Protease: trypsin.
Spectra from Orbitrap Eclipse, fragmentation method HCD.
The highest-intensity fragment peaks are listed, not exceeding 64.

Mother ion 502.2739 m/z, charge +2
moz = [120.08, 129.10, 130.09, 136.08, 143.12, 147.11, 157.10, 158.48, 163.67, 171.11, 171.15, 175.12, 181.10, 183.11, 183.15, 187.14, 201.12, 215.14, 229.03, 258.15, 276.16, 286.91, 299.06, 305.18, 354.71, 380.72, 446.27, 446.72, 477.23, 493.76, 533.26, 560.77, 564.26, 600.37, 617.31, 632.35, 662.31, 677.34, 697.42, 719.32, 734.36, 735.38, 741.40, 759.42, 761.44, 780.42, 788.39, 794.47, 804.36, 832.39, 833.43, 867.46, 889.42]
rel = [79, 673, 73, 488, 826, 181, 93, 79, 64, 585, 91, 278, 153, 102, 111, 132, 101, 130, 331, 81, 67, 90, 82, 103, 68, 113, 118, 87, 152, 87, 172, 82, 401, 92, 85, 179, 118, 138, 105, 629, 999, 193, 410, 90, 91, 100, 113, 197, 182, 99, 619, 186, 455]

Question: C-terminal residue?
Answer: Residue: lysine (K).

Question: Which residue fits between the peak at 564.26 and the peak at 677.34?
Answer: Here the gap is 113.08, a match for leucine or isoleucine (L/I) with its residue mass of 113.08.

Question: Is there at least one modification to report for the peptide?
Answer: None.

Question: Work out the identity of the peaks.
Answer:
147.11 y1 +K
305.18 y3 +AS
477.23 y5 +GD
564.26 y6 +S
677.34 y7 +L
734.36 y8 +G
833.43 y9 +V
171.11 b2 +AV
129.10 y1-H2O
130.09 y1-NH3
143.12 a2
493.76 parent-NH3++
258.15 internal GLS

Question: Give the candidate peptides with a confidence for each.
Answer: AVVGLSGDASK
Est. probability: 0.99
Alternatives: none